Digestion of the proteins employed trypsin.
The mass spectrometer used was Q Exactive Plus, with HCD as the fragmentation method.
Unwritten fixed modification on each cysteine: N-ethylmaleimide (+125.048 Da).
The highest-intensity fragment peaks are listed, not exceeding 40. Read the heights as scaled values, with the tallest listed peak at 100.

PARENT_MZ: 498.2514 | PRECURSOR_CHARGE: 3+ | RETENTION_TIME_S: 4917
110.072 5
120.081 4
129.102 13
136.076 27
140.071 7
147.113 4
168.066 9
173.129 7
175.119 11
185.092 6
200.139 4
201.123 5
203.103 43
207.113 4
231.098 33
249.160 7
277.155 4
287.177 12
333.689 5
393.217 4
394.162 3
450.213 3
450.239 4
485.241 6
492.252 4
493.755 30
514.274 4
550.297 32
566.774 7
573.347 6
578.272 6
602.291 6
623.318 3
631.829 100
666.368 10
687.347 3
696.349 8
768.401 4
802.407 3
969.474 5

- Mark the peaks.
  m/z 136.08: immonium Y
m/z 173.13: LS-CO internal
m/z 175.12: y1
m/z 201.12: LS internal
m/z 203.10: a2
m/z 231.10: b2
m/z 249.16: YL-CO internal
m/z 277.16: YL internal
m/z 287.18: y4++
m/z 393.22: y6++
m/z 394.16: b3
m/z 450.24: y7++
m/z 485.24: y8-NH3++
m/z 492.25: parent-H2O+++
m/z 493.76: y8++
m/z 550.30: y9++
m/z 573.35: y4
m/z 623.32: y10-NH3++
m/z 631.83: y10++
m/z 687.35: y11-H2O++
m/z 696.35: y11++
m/z 768.40: y6-NH3
m/z 969.47: y8-NH3

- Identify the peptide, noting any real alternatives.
  TEYLSNPDERLR (almost certain, 99%)

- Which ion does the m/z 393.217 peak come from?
  The peak at m/z 393.217 comes from y6++, that is, the last 6 residues (PDERLR), charge 2+.

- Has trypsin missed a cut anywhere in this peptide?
  After R10; 1 in total.

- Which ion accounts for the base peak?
  The identity of the m/z 631.829 peak is y10++: the last 10 residues (YLSNPDERLR), charge 2+.

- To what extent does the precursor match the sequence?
  +0.4 ppm, based on a calculated m/z of 498.2512.